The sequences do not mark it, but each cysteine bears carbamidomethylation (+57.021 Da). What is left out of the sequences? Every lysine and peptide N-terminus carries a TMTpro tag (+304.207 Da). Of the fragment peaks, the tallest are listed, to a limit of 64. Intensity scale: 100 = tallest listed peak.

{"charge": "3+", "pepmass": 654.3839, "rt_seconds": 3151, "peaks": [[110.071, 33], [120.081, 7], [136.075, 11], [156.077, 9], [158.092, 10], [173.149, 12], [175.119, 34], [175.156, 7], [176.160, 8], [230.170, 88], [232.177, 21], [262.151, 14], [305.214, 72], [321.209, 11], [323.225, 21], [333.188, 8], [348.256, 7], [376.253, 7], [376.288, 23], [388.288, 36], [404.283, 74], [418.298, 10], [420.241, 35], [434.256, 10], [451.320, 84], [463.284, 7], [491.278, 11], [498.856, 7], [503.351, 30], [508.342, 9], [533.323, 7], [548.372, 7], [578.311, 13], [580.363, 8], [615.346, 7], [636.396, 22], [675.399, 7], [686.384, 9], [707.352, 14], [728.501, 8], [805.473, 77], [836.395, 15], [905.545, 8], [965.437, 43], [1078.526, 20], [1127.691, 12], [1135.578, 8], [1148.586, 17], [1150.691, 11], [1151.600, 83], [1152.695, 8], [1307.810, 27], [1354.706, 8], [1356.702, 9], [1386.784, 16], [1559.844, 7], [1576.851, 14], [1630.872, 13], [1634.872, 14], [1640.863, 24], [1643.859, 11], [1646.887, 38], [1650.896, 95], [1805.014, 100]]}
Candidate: DASEEELKK (very strong, 99%)
Modifications: only the fixed ones
Formula: C67[13C]21H148N14[15N]6O28
Explained intensity: 21%
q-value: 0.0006
Organism: Mus musculus
Residues whose order the peaks leave open: none
Assignments:
305.214	whole tag
420.241	b1
451.320	y1
463.284	a2
491.278	b2
498.856	y3++
578.311	b3
707.352	b4
836.395	b5
965.437	b6
1078.526	b7

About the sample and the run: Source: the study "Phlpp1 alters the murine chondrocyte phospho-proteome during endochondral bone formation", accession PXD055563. Sample from Mus musculus. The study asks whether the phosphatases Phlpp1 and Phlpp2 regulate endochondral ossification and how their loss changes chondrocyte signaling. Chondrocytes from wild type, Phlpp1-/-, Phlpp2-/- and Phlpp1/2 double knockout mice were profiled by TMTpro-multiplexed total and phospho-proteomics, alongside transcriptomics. Experimental condition: material: chondrocytes; extract: total protein (unenriched); fraction: 08. Proteins were cut into peptides with trypsin. Spectra from Orbitrap Fusion Lumos.